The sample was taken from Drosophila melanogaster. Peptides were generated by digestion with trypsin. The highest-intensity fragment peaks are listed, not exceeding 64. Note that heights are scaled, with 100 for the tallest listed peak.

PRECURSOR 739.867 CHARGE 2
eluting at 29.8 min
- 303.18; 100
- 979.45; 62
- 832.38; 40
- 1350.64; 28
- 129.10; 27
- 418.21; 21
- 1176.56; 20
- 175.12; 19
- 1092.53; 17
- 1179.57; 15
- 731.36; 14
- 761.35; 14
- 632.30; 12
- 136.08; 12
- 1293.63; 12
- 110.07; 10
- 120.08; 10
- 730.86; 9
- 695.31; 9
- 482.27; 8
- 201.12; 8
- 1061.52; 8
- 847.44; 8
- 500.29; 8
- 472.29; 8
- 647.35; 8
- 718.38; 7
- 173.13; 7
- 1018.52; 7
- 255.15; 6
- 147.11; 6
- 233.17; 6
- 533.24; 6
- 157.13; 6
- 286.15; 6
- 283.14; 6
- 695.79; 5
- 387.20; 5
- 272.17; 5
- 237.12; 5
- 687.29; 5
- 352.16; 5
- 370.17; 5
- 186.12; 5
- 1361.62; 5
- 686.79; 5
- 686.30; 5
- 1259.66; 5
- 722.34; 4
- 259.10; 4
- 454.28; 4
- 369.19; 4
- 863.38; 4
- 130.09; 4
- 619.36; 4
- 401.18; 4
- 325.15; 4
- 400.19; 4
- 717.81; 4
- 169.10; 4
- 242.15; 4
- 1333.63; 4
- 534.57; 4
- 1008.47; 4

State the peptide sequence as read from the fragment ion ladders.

Neutral mass 1477.719 Da (precursor m/z 739.867, 2+).

From the C-terminus, the y series, with water plus one proton (19.018) as its origin:
y1 175.12: +156.10 = R
y2 303.18: +128.06 = Q
y3 418.21: +115.03 = D
y4 533.24: +115.03 = D
y5 632.30: +99.06 = V
y6 761.35: +129.05 = E
y7 832.38: +71.03 = A
y8 979.45: +147.07 = F
y9 1092.53: +113.08 = L/I
y10 1179.57: +87.04 = S
y11 1293.63: +114.06 = N
y12 1350.64: +57.01 = G
Last y ion to whole peptide (MH+): 128.09 = K

b series read N-terminus first; origin at a proton (1.007):
b2 186.12: +185.11 = tentatively G + K, order unknown
b4 387.20: +201.08 = tentatively N + S, order unknown
b5 500.29: +113.09 = L/I
b6 647.35: +147.06 = F
b7 718.38: +71.03 = A
b8 847.44: +129.06 = E
b10 1061.52: +214.08 = tentatively D + V, order unknown
b11 1176.56: +115.04 = D
Final b -> MH+ less water: 284.16 = tentatively Q + R, order unknown

For the matched peptide, KGNSLFAEVDDQR, the calculated mass is 1477.716 Da. The steps do not tell L from I, so the letters chosen there are not shown by the ladders.

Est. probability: 99%
Fragment assignments:
- 175.12: y1
- 303.18: y2
- 418.21: y3
- 533.24: y4
- 632.30: y5
- 761.35: y6
- 832.38: y7
- 979.45: y8
- 1092.53: y9
- 1179.57: y10
- 1293.63: y11
- 1350.64: y12
- 186.12: b2
- 387.20: b4
- 500.29: b5
- 647.35: b6
- 718.38: b7
- 847.44: b8
- 1061.52: b10
- 1176.56: b11
- 286.15: y2-17
- 401.18: y3-17
- 169.10: b2-17
- 283.14: b3-17
- 369.19: b4-18
- 370.17: b4-17
- 482.27: b5-18
- 272.17: a3
- 472.29: a5
- 619.36: a6
- 730.86: precursor-18^2+
- 731.36: precursor-17^2+
- 173.13: int(SL-28)
- 201.12: int(SL)
- 259.10: int(GNS)
- 120.08: Imm-F